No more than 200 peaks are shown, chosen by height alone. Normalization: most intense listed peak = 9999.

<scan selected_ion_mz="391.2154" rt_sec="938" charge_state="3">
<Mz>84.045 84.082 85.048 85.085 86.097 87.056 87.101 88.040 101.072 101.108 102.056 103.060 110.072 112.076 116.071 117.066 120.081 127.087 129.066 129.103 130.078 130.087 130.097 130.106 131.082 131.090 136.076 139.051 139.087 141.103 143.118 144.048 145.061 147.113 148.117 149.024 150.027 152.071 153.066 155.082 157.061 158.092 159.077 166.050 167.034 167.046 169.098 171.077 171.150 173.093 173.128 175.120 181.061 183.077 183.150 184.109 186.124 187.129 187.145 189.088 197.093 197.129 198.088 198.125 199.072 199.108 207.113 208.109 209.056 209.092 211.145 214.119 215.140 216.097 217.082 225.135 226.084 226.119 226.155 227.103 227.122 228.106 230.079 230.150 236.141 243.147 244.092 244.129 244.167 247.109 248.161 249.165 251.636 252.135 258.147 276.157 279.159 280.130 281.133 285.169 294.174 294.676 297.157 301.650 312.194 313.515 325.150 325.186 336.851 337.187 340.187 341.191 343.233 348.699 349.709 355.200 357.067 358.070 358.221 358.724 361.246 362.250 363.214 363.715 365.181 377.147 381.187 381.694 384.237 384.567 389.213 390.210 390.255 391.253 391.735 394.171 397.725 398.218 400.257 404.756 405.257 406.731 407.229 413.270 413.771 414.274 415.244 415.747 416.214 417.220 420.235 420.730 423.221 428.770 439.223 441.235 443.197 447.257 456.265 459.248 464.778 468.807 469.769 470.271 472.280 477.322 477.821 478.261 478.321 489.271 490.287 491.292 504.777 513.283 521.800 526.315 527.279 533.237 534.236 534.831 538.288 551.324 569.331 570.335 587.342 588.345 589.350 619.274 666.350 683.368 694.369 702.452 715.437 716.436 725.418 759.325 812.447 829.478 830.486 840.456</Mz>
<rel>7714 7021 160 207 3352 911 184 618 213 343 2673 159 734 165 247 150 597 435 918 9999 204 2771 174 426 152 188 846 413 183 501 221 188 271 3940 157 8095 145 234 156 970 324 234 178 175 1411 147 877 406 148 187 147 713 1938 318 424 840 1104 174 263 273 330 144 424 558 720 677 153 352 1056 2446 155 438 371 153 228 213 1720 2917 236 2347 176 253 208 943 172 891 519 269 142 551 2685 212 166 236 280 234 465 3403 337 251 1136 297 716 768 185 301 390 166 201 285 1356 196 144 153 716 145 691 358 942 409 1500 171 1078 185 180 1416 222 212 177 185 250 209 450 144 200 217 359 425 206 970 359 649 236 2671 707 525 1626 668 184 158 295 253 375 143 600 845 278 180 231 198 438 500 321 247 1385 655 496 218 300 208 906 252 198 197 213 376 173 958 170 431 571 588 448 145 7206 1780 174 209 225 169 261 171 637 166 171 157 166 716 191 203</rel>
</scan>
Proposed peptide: ENVNKPEITK
Estimated confidence: firm, 99%
PTMs: none | Formula: C50H86N14O18 | Theoretical neutral mass: 1170.6245 Da | Precursor neutral mass: 1170.624 Da | Order not fixed by the main ion series: none
Ion assignments:
84.045: imm(E-H2O)
84.082: imm(K-NH3)
85.048: imm(E-H2O) isotope
85.085: imm(K-NH3) isotope
86.097: imm(L/I)
87.056: imm(N)
87.101: imm(L/I) isotope
101.108: imm(K)
102.056: a1
103.060: a1 isotope
116.071: y2-NH3 2+
129.103: y1-H2O
130.087: y1-NH3
147.113: y1
148.117: y1 isotope
216.097: a2
226.084: b2-H2O
230.150: y2-H2O
244.092: b2
248.161: y2
249.165: y2 isotope
285.169: y5-H2O 2+
294.174: y5 2+
294.676: y5 2+ isotope
325.150: b3-H2O
337.187: int(KPE-H2O)
340.187: int(PEI)
341.191: int(PEI) isotope
343.233: y3-H2O
349.709: y6-NH3 2+
355.200: int(KPE)
358.221: y6 2+
358.724: y6 2+ isotope
361.246: y3
362.250: y3 isotope
406.731: y7-NH3 2+
407.229: y7-NH3 2+ isotope
415.244: y7 2+
415.747: y7 2+ isotope
441.235: int(PEIT)
456.265: y8-NH3 2+
464.778: y8 2+
472.280: y4-H2O
490.287: y4
491.292: y4 isotope
513.283: y9-NH3 2+
521.800: y9 2+
569.331: y5-H2O
570.335: y5-H2O isotope
587.342: y5
588.345: y5 isotope
589.350: y5 2nd isotope
715.437: y6
716.436: y6 isotope
812.447: y7-NH3
829.478: y7
830.486: y7 isotope

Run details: In terms of species, the sample is from Fusarium graminearum. Sample details: extract: stress granule-enriched fraction. Protease for the digest: trypsin. Instrument used: Q Exactive.